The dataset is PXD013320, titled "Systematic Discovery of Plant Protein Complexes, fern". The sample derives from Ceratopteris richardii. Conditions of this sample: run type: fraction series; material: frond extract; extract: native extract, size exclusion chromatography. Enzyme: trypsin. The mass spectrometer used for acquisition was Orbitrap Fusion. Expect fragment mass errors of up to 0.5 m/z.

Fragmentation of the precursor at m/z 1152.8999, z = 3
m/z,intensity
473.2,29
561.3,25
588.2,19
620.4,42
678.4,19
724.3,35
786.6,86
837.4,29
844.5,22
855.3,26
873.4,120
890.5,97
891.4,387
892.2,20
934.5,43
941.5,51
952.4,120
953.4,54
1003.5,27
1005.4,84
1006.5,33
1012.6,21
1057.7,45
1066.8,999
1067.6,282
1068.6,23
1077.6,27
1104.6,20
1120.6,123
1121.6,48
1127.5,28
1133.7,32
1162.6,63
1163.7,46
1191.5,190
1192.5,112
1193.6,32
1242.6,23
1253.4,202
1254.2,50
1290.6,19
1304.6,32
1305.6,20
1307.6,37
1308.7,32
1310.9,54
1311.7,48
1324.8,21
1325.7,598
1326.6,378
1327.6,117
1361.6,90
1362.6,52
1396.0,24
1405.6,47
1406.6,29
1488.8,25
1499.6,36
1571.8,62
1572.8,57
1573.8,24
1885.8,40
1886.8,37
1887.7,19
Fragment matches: y6 678.4; y8 890.5; y9 1005.4; y10 1120.6; y11 1191.5; y12 1304.6; y13 1361.6; y15 1571.8; y15++ 786.6; y21++ 1066.8; y24++ 1253.4; y25++ 1310.9; y29++ 1488.8; b9 724.3; b10 837.4; b11 952.4; b13 1162.6; b14 1325.7; b20 1885.8; b24++ 1133.7; y8-NH3 873.4; b14-H2O 1307.6; b11 isotope 953.4; y9 isotope 1006.5; y10 isotope 1121.6; b13 isotope 1163.7; y11 isotope 1192.5; y12 isotope 1305.6; b14-H2O isotope 1308.7; b14 isotope 1326.6; y13 isotope 1362.6; y15 isotope 1572.8; b20 isotope 1886.8
Interpretation: VGGGPLGEGLDPIYPGGSFDPLGLADDPDAFAELK
Confidence in the match: 0.90
Modified residues: none
Elemental formula: C157H234N36O52
Calculated mass: 3455.6773 Da
Error: +0.2 ppm
Bond coverage: 14 of 34
From protein: Chlorophyll a-b binding protein, chloroplastic (KP509_05G101100, A0A8T2UWB3)
Taxon: Ceratopteris richardii
Measured neutral mass: 3455.678 Da
Order not shown by the fragments: V1-L6, G7-G9, P12-I13, P15-D20, P21-L22, P28-D29, A30-K35